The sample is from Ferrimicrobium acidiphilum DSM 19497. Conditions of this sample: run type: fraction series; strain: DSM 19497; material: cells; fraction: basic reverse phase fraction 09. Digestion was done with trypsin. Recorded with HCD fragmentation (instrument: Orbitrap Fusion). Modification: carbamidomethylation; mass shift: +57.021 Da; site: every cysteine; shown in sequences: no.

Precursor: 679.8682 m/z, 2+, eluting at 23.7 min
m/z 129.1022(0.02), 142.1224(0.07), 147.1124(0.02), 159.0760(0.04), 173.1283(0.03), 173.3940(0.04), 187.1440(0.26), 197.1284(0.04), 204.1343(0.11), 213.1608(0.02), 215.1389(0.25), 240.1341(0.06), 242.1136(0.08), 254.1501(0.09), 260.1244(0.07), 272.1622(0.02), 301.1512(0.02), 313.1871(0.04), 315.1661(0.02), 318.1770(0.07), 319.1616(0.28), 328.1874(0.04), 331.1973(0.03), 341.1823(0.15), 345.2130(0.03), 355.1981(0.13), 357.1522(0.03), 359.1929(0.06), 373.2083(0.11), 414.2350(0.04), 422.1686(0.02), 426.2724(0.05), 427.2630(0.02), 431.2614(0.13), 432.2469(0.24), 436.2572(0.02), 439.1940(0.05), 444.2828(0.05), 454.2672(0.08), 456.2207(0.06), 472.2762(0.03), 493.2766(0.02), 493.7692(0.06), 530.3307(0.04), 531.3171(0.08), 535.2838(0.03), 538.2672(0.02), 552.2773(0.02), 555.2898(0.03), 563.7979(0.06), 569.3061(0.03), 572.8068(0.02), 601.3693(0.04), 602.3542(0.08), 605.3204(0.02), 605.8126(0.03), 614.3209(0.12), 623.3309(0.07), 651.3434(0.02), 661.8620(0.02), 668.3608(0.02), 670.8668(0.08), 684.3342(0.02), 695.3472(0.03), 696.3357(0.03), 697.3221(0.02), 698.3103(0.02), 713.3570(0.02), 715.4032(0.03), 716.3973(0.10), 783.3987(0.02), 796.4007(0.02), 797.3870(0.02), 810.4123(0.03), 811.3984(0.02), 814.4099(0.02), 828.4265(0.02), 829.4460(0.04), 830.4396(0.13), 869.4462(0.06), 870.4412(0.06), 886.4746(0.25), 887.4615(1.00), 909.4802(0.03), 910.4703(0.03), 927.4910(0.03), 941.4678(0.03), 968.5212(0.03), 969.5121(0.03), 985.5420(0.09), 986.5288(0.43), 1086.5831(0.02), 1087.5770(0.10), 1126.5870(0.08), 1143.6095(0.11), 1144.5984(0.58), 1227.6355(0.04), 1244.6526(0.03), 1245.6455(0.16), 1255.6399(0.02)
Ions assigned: 147.1124: y1 | 204.1343: y2 | 319.1616: y3 | 432.2469: y4 | 531.3171: y5 | 602.3542: y6 | 716.3973: y7 | 830.4396: y8 | 887.4615: y9 | 986.5288: y10 | 493.7692: y10++ | 1087.5770: y11 | 1144.5984: y12 | 572.8068: y12++ | 1245.6455: y13 | 623.3309: y13++ | 215.1389: b2 | 272.1622: b3 | 373.2083: b4 | 472.2762: b5 | 828.4265: b9 | 927.4910: b10 | 129.1022: y1-H2O | 301.1512: y3-H2O | 414.2350: y4-H2O | 870.4412: y9-NH3 | 969.5121: y10-NH3 | 535.2838: y11-H2O++ | 1126.5870: y12-H2O | 563.7979: y12-H2O++ | 1227.6355: y13-H2O | 614.3209: y13-H2O++ | 197.1284: b2-H2O | 254.1501: b3-H2O | 355.1981: b4-H2O | 454.2672: b5-H2O | 810.4123: b9-H2O | 811.3984: b9-NH3 | 909.4802: b10-H2O | 910.4703: b10-NH3 | 187.1440: a2 | 345.2130: a4 | 444.2828: a5 | 670.8668: parent-H2O++ | 159.0760: int. TG | 213.1608: int. VL | 242.1136: int. TGT-H2O | 260.1244: int. TGT | 315.1661: int. GTVG | 328.1874: int. VLN[+0.9840] | 357.1522: int. GNNA | 359.1929: int. TGTV
Suggested sequence: ITGTVGNNAVLN[+0.9840]GK (confidence 95%)
Modifications: deamidation on N12
Theoretical neutral mass: 1357.7201 Da
Bond coverage: 13 of 13
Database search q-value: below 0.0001
Residues whose order the peaks leave open: none